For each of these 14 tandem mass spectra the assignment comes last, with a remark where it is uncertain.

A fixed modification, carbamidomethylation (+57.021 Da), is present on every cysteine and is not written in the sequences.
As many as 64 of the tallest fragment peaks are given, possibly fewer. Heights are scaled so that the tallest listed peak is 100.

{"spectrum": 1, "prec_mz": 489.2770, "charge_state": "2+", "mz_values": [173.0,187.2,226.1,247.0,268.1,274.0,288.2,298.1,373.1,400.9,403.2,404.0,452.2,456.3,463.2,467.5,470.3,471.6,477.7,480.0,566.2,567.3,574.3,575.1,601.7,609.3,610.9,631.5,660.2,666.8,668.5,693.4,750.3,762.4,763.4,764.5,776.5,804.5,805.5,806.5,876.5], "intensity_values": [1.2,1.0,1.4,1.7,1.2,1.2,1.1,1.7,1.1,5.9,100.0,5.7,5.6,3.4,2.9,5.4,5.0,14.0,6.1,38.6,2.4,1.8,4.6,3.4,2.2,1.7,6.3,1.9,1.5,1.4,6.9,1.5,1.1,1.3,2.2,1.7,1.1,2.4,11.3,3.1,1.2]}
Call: TAPAANLASR(+6.02)
Chance of being right: 0.95
Intensity explained: 61% | Bonds covered: 3 of 9
Peak identities: 403.2 y8^2; 452.2 y4; 480.0 p-H2O^2; 566.2 y5; 805.5 y8; 806.5 y8 isotope

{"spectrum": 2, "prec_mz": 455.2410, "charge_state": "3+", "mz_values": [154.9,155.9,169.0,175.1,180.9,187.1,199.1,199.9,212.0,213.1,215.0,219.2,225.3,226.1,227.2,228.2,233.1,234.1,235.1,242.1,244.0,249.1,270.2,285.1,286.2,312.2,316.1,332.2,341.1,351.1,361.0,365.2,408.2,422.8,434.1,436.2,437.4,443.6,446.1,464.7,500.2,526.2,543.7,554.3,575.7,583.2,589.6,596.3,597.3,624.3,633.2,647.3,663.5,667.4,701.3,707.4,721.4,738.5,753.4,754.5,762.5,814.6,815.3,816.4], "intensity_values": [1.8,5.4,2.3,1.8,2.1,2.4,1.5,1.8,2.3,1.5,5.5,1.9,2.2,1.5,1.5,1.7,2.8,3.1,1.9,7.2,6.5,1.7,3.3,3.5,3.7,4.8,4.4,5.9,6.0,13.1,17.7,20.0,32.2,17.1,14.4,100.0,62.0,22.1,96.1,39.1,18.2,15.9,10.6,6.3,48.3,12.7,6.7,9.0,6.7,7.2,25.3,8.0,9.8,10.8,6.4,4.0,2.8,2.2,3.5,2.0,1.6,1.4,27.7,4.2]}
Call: TPAAAAAM(+15.99)NLASPR(+6.02)
Chance of being right: 0.99
Intensity explained: 40% | Bonds covered: 8 of 13
Peak identities: 270.2 b3; 341.1 b4; 351.1 b8^2; 365.2 y3; 408.2 b9^2; 436.2 y4; 464.7 b10^2; 500.2 b11^2; 543.7 b12^2; 554.3 b7; 583.2 y12^2 or b13-H2O^2; 663.5 y6; 701.3 b8; 815.3 b9; 816.4 b9 isotope

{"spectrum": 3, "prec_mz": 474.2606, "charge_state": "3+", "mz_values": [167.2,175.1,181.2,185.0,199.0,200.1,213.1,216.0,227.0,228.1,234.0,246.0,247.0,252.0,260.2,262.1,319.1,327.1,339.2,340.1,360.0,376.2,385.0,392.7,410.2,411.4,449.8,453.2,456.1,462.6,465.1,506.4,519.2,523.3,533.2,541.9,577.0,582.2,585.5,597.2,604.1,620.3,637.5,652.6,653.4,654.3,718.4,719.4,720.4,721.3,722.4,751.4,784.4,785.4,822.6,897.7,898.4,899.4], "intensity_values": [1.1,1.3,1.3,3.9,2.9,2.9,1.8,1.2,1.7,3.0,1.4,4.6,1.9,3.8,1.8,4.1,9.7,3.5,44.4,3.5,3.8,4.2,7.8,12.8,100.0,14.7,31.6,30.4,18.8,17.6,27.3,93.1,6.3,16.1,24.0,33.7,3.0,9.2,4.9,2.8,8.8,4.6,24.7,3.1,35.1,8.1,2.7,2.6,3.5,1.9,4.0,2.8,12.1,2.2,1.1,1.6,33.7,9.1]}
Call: IPAASAAAMNLASAR(+6.02)
Chance of being right: 0.99
Intensity explained: 74% | Bonds covered: 8 of 14
Peak identities: 252.0 y2; 262.1 y5^2; 327.1 b8^2; 339.2 y3; 392.7 b9^2; 410.2 y4; 411.4 y8-H2O^2; 449.8 b10^2; 456.1 y9^2; 506.4 b11^2; 523.3 y5; 533.2 b12-H2O^2 or b12-NH3^2; 541.9 b12^2; 582.2 b7; 585.5 b13^2; 620.3 y6-NH3; 637.5 y6; 653.4 b8; 751.4 y7-NH3; 784.4 b9; 785.4 b9 isotope; 898.4 b10; 899.4 b10 isotope

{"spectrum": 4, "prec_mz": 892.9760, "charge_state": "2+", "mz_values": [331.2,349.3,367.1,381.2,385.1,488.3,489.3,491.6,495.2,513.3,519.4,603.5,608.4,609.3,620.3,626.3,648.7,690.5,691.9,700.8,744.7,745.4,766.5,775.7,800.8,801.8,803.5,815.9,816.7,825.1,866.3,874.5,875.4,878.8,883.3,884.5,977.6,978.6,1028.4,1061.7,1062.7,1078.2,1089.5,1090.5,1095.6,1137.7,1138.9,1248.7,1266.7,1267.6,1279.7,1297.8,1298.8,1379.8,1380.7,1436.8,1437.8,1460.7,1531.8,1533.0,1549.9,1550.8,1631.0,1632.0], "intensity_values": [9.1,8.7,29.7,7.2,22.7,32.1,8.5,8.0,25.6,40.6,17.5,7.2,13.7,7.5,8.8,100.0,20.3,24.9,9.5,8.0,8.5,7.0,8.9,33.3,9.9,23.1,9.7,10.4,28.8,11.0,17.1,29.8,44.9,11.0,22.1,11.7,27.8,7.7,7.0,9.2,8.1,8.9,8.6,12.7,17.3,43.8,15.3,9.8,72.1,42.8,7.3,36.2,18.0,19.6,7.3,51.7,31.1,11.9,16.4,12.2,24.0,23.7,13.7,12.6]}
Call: K(+8.01)VIGIECSSISDYAVK(+8.01)
Chance of being right: 0.99
Intensity explained: 50% | Bonds covered: 13 of 15
Peak identities: 349.3 b3; 488.3 y4; 489.3 y4 isotope; 491.6 a5; 519.4 b5; 603.5 y5; 690.5 y6; 766.5 b14^2 or y14-H2O^2; 775.7 y14^2; 803.5 y7; 825.1 y15^2; 977.6 y9; 978.6 y9 isotope; 1095.6 b10; 1137.7 y10; 1248.7 y11-H2O; 1266.7 y11; 1267.6 y11 isotope; 1279.7 b12-H2O; 1297.8 b12; 1298.8 b12 isotope; 1379.8 y12; 1380.7 y12 isotope; 1436.8 y13; 1437.8 y13 isotope; 1460.7 b13; 1531.8 b14; 1549.9 y14; 1550.8 y14 isotope

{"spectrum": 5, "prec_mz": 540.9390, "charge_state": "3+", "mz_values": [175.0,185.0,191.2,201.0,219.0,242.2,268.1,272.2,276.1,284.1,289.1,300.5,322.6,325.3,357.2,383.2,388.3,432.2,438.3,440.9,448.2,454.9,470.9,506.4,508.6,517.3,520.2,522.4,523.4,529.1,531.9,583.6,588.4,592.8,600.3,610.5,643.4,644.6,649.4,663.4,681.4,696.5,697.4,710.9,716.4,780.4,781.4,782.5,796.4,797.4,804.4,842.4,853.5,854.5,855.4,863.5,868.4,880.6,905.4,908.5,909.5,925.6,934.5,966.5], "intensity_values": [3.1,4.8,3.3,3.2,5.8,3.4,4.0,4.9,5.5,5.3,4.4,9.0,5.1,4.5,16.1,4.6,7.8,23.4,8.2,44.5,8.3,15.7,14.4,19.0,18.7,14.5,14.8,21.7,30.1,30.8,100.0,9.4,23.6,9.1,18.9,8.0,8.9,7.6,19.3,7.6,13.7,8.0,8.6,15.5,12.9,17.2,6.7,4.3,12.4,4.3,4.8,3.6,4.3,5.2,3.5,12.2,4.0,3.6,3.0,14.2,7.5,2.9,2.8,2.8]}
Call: HGNQYIQVNEPWK(+8.01)
Chance of being right: 0.99
Intensity explained: 20% | Bonds covered: 5 of 12
Peak identities: 300.5 b5^2; 357.2 b6^2; 438.3 y3; 454.9 y7^2; 470.9 b8^2; 600.3 b5; 663.4 y5-H2O; 681.4 y5; 780.4 y6; 781.4 y6 isotope; 908.5 y7; 909.5 y7 isotope

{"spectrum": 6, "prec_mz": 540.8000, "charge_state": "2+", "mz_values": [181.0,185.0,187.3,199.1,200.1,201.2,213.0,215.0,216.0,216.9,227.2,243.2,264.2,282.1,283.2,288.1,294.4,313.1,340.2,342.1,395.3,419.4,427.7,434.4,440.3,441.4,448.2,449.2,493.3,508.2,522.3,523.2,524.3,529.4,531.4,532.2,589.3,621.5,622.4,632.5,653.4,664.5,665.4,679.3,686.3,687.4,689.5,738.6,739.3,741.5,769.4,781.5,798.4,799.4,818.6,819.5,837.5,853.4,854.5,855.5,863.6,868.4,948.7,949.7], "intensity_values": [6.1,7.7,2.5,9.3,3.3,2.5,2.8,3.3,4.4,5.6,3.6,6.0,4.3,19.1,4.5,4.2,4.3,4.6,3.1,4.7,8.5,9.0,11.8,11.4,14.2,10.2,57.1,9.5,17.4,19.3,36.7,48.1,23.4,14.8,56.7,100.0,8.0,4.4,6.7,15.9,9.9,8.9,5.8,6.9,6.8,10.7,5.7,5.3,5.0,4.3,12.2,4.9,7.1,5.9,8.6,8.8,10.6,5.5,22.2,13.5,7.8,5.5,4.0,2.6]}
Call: unassigned

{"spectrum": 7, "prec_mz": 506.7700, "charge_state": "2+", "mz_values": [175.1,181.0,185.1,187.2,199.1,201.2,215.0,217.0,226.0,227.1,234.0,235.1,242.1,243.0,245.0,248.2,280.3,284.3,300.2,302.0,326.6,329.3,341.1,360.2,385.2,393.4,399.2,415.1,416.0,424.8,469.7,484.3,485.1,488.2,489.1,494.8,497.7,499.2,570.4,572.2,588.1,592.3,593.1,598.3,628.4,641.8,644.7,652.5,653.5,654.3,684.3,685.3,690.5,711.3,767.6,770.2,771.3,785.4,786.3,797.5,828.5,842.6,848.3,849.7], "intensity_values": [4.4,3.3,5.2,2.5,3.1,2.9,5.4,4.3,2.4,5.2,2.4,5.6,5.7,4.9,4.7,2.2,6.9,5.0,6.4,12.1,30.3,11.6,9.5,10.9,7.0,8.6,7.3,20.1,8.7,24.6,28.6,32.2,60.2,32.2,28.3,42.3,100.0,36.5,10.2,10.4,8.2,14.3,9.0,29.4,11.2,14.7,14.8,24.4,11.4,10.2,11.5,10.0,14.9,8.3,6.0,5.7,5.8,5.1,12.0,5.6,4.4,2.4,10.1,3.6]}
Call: DGEIVGLSGR(+10.01)
Chance of being right: 0.95
Intensity explained: 27% | Bonds covered: 6 of 9
Peak identities: 185.1 y1; 242.1 y2; 302.0 b3; 415.1 b4; 497.7 p-H2O^2; 499.2 y5; 598.3 y6; 684.3 b7; 711.3 y7; 771.3 b8

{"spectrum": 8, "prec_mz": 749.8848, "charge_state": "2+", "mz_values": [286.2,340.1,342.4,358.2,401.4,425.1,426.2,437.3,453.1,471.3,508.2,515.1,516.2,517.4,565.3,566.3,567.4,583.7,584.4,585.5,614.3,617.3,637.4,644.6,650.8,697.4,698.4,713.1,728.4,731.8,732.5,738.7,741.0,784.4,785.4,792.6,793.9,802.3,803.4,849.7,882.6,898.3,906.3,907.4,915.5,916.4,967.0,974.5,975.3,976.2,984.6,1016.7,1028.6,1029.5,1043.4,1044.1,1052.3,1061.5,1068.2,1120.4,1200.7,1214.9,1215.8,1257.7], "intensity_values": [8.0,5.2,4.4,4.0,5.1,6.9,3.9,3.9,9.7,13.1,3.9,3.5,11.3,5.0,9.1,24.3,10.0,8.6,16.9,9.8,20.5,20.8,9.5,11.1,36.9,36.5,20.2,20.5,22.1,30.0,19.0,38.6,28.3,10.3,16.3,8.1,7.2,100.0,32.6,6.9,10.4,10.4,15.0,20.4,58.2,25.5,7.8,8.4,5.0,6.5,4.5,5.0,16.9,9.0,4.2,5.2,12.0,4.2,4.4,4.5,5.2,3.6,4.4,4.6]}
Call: EIDLLLGQTDDTR(+10.01)
Chance of being right: 0.99
Intensity explained: 55% | Bonds covered: 7 of 12
Peak identities: 286.2 y2; 340.1 b3-H2O; 358.2 b3; 471.3 b4; 516.2 y4; 517.4 y4 isotope; 566.3 b5-H2O; 567.4 b5-H2O isotope; 584.4 b5; 617.3 y5; 697.4 b6; 698.4 b6 isotope; 728.4 y6-NH3; 741.0 p-H2O^2; 784.4 y7-H2O; 785.4 y7-NH3; 802.3 y7; 803.4 y7 isotope; 882.6 b8; 915.5 y8; 916.4 y8 isotope; 1028.6 y9; 1029.5 y9 isotope

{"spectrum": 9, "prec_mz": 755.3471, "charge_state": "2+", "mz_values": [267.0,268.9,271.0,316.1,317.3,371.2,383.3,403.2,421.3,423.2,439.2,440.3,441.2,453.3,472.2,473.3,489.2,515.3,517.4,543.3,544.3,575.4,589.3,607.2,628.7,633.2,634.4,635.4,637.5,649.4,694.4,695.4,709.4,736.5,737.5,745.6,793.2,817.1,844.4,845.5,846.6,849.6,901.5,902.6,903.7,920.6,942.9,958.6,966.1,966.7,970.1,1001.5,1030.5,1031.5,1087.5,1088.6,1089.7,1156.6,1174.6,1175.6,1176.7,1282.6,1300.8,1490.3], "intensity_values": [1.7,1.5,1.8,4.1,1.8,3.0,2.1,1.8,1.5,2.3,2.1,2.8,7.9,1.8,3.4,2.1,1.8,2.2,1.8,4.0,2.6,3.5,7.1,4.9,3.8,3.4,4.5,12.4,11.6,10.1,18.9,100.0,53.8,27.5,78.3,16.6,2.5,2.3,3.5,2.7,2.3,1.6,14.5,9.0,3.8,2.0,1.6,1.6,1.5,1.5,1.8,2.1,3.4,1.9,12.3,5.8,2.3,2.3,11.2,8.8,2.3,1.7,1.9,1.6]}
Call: FSVSGEGEGDATYGK(+6.02)
Chance of being right: 0.50
Peak identities: 316.1 b3-H2O; 589.3 b6-H2O; 607.2 b6; 793.2 b8

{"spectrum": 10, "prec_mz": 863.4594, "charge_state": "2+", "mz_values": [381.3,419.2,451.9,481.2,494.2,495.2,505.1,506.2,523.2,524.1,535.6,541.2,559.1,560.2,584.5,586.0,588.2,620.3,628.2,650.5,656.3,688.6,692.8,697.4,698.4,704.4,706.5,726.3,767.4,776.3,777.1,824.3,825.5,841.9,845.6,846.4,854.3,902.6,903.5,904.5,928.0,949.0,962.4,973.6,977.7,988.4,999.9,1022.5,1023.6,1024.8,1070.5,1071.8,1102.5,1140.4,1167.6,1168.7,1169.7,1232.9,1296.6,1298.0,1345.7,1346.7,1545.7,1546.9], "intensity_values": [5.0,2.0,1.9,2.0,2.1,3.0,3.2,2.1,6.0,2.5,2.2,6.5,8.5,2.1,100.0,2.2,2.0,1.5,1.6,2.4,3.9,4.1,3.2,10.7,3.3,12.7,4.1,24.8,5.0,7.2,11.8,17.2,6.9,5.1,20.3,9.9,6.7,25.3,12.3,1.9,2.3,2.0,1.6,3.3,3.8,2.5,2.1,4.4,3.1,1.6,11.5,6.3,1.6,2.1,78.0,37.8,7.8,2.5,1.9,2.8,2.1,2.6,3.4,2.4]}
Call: SSTGPEPPAPTPLLAER(+6.02)
Chance of being right: 0.99
Intensity explained: 70% | Bonds covered: 10 of 16
Peak identities: 381.3 y3; 494.2 y4; 541.2 b6-H2O; 559.1 b6; 560.2 b6 isotope; 584.5 y11^2; 628.2 a7; 656.3 b7; 697.4 y13^2; 704.4 y6; 726.3 y14^2; 824.3 b9; 825.5 b9 isotope; 902.6 y8; 903.5 y8 isotope; 973.6 y9; 1022.5 b11; 1023.6 b11 isotope; 1070.5 y10; 1167.6 y11; 1168.7 y11 isotope; 1345.7 b14; 1545.7 b16

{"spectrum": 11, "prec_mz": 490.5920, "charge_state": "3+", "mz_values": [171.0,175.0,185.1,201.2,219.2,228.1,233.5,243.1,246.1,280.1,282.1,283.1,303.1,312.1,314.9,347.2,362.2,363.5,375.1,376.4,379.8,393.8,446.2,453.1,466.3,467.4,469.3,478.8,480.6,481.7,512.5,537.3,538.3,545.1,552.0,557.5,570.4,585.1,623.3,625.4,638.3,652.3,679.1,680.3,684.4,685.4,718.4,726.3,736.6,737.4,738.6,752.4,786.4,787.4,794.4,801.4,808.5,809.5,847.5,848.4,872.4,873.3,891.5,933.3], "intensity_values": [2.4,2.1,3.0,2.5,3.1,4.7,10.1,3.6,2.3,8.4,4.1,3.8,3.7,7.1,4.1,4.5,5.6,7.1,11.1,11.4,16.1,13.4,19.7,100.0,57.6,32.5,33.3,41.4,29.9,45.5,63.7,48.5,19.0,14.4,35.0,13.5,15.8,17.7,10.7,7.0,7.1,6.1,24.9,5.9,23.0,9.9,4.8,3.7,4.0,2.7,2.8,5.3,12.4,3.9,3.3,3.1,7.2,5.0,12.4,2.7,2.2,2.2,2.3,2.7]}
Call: IK(+4.03)ETM(+15.99)YFAPSMK(+4.03)
Chance of being right: 0.99
Intensity explained: 41% | Bonds covered: 9 of 11
Peak identities: 185.1 y3^2; 246.1 b2; 282.1 y2; 312.1 b5^2; 347.2 a3; 375.1 b3; 393.8 b6^2; 453.1 y11^3; 466.3 y4; 537.3 y5; 538.3 y5 isotope; 623.3 b5; 679.1 y11^2; 684.4 y6; 685.4 y6 isotope; 786.4 b6; 787.4 b6 isotope; 847.5 y7; 848.4 y7 isotope

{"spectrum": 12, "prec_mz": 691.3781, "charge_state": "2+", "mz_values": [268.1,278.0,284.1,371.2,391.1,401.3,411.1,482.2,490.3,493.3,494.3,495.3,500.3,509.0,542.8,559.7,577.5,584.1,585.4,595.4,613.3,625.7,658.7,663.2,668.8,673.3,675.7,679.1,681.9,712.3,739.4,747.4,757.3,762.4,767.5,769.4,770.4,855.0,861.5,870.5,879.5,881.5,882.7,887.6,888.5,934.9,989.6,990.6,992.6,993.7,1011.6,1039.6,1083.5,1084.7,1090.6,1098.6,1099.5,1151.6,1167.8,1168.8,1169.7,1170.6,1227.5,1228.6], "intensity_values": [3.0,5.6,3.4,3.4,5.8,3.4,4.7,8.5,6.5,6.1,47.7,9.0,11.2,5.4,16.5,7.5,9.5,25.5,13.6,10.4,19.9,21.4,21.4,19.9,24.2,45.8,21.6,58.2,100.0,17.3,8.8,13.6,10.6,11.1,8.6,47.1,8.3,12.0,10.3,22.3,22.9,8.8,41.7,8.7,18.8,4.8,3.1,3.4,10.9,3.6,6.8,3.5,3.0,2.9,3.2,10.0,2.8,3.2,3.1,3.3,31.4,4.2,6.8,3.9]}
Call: VIASELGSMPELK(+8.01)
Chance of being right: 0.99
Intensity explained: 39% | Bonds covered: 9 of 12
Peak identities: 268.1 y2; 284.1 b3; 371.2 b4; 482.2 b5-H2O; 494.3 y4; 495.3 y4 isotope; 500.3 b5; 585.4 y11^2 or a6; 595.4 b6-H2O; 613.3 b6; 712.3 y6; 739.4 b8-H2O; 769.4 y7; 770.4 y7 isotope; 870.5 b9-H2O; 882.7 y8; 888.5 b9; 1011.6 y9; 1098.6 y10; 1099.5 y10 isotope; 1151.6 y11-H2O; 1169.7 y11; 1170.6 y11 isotope; 1227.5 b12; 1228.6 b12 isotope

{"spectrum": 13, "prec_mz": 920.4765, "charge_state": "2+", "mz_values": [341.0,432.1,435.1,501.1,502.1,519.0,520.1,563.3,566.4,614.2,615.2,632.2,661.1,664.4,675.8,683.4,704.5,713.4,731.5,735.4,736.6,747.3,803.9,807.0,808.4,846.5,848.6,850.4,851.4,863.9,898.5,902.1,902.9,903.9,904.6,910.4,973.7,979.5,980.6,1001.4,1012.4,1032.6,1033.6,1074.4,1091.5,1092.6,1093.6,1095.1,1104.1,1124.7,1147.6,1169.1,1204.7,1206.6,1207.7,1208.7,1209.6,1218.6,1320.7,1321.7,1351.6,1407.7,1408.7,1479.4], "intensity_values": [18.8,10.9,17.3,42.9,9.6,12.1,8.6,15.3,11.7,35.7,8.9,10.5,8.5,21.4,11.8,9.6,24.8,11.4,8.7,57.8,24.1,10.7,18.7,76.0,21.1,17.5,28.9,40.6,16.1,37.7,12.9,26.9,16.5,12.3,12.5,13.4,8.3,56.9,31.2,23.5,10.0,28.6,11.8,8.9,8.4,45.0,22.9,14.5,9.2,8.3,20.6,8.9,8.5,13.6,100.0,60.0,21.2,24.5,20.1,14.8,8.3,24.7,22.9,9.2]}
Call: K(+8.01)EENLADWYSQVITK(+8.01)
Chance of being right: 0.60
Peak identities: 683.4 y6; 808.4 b7; 846.5 y7; 1032.6 y8; 1033.6 y8 isotope; 1147.6 y9; 1218.6 y10

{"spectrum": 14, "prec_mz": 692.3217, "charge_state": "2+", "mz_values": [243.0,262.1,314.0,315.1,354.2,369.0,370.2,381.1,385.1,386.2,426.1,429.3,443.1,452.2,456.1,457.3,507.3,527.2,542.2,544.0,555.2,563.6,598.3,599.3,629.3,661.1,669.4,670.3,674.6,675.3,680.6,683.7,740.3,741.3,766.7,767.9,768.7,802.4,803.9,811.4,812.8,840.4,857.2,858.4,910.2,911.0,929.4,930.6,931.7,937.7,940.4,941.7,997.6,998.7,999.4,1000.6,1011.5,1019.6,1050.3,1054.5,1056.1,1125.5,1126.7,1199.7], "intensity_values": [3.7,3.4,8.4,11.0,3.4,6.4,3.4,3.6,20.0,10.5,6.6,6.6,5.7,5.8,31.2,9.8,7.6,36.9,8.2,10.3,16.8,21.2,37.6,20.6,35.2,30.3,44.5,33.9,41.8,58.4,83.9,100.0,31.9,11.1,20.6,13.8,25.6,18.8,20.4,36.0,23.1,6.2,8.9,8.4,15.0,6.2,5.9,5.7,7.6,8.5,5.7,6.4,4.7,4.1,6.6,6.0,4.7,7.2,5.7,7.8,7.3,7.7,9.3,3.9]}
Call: EEAGGEAAAAAAAER(+10.01)
Chance of being right: 0.99
Intensity explained: 33% | Bonds covered: 11 of 14
Peak identities: 314.0 y2; 369.0 b4-H2O; 385.1 y3; 426.1 b5-H2O; 456.1 y4; 457.3 y4 isotope; 527.2 y5; 555.2 b6-H2O; 563.6 y13^2; 598.3 y6; 669.4 y7; 740.3 y8; 741.3 y8 isotope; 811.4 y9; 857.2 b10; 940.4 y10; 999.4 b12; 1054.5 y12; 1125.5 y13

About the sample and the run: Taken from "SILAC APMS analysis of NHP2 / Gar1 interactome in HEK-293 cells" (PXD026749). Derived from Homo sapiens. Proteolysis was carried out with trypsin. Mass spectrometer: LTQ Orbitrap Elite. MS2 resolution: low (0.5 m/z tolerance).